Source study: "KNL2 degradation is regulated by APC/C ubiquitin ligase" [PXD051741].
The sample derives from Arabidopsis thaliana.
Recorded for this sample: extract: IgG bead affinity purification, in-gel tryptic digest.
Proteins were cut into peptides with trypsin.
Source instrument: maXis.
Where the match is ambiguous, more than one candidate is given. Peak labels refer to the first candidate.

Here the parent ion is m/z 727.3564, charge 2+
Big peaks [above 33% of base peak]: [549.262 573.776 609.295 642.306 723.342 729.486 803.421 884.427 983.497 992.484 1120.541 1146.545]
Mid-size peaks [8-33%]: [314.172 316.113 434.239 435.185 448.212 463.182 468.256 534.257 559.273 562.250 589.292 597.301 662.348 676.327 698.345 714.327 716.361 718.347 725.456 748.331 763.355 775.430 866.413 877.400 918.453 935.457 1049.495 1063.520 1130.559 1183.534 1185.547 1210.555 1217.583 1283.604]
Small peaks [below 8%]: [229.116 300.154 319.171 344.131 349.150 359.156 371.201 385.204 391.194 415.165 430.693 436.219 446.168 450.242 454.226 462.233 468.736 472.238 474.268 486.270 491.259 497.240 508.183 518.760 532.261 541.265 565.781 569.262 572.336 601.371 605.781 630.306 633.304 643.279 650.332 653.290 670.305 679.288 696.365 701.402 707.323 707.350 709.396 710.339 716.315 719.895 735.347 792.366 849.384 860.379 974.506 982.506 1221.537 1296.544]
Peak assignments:
319.171 y3
448.212 y4
549.262 y5
662.348 y6
775.430 y7
935.457 y8
992.484 y9
1063.520 y10
532.261 y10 2+
1120.541 y11
1283.604 y12
642.306 y12 2+
391.194 b4
462.233 b5
679.288 b7
792.366 b8
633.304 y12-H2O 2+
434.239 a5
718.347 precursor-H2O 2+
349.150 int(YGAG)
Proposed sequence: GIYGAGC(cam)LITEGSR
How sure: near certain
Chemical formula: C61H100N18O21S
Calculated mass: 1452.7031 Da
Backbone bonds with an ion: 10 of 13
Source protein: Succinate dehydrogenase [ubiquinone] flavoprotein subunit 1, mitochondrial (SDH1-1, O82663)
Location: 288-301
Stretches of unproven order: G1-I2, G12-R14